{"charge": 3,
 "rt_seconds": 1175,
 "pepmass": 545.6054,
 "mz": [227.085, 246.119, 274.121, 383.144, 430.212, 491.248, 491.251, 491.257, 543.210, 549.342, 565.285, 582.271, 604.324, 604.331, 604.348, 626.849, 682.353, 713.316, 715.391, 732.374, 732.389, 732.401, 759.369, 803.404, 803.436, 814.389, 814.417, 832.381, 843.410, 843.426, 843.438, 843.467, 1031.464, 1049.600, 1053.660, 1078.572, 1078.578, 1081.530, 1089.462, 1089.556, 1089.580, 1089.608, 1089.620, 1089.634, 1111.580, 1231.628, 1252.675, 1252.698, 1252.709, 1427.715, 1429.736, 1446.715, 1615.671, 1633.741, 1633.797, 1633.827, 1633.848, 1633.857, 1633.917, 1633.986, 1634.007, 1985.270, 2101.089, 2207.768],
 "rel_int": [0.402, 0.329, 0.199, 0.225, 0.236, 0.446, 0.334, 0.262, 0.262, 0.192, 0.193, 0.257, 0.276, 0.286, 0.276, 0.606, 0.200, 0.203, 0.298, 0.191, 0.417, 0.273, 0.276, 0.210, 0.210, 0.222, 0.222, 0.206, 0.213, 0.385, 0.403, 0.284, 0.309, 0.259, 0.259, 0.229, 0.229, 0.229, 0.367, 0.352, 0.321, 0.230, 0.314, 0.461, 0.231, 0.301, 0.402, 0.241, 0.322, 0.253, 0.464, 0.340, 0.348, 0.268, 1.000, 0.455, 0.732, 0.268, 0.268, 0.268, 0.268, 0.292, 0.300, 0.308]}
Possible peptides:
- SWTAVDTAAQISEQK	0.90
Chemical formula: C70H111N19O26; Monoisotopic mass: 1633.7948 Da; Precursor mass error: -0.2 ppm; Bonds covered: 5 of 14; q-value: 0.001; Taxon: Homo sapiens; Neutral mass: 1633.794 Da; Order not fixed by the main ion series: S1-W2, T3-A8, S12-K15
Interpreted peaks: 246.119 is a2, 274.121 is b2, 491.248 is y4, 604.331 is y5, 732.389 is y6, 803.436 is y7, 814.389 is b8-H2O, 832.381 is b8, 1031.464 is b10

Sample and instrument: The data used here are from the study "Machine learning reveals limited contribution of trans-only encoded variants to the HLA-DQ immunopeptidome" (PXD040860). In terms of species, the sample is from Homo sapiens. Experimental condition: run type: fraction series; strain: IHW09052; material: HLA-homozygous B lymphoblastoid cells; medium: RPMI with 15% fetal bovine serum and sodium pyruvate; extract: HLA-DQ-bound peptides (SPVL3 antibody affinity eluate); fraction: RP-HPLC fraction 21. These are peptides measured without any protease digest. These spectra were measured on TripleTOF 5600.